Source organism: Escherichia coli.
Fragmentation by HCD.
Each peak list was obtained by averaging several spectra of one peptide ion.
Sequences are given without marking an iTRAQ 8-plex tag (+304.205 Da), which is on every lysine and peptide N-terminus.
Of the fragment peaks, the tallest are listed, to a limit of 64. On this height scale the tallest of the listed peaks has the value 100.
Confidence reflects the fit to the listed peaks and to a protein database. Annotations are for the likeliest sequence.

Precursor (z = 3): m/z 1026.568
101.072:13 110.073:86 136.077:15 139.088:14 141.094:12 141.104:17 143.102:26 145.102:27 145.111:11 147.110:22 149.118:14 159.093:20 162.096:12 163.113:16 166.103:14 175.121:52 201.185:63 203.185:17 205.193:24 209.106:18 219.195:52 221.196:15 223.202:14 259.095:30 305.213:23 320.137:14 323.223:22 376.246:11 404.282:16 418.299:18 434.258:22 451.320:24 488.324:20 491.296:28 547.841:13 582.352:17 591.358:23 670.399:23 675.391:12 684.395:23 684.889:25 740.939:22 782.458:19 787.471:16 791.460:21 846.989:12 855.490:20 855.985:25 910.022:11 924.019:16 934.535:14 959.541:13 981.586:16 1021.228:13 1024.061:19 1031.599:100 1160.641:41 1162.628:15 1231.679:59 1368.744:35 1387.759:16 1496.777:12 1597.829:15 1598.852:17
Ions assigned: 175.12 is y1; 488.32 is y4; 787.47 is y7; 934.54 is y8; 1031.60 is y9; 1160.64 is y10; 1231.68 is y11; 1368.74 is y12; 1496.78 is y13; 1597.83 is y14; 855.99 is y15 2+; 434.26 is b1; 981.59 is b3; 491.30 is b3 2+; 547.84 is b4 2+; 591.36 is b5 2+; 684.40 is b6 2+; 740.94 is b7 2+; 791.46 is b8 2+; 855.49 is b9 2+; 924.02 is b10 2+; 959.54 is b11 2+; 1024.06 is b12 2+; 582.35 is b5-H2O 2+; 675.39 is b6-H2O 2+; 782.46 is b8-H2O 2+; 846.99 is b9-NH3 2+; 209.11 is int(HA); 101.07 is imm(Q); 110.07 is imm(H); 159.09 is imm(W); 305.21 is intact tag; 684.89 is b6 2+ M+1; 1598.85 is y14 M+1
Candidates: {"EKDLSWITQHAEPFGIEITVR": 0.99}
Molecular formula: C126[13C]14H221N35[15N]2O40
Calculated monoisotopic mass: 3076.6807 Da
Bond coverage: 15 of 20
Protein match: Aminomethyltransferase (gcvT, P27248)
Position in protein: 119-139
Order not fixed by the main ion series: K2-D3, G15-E17, I18-V20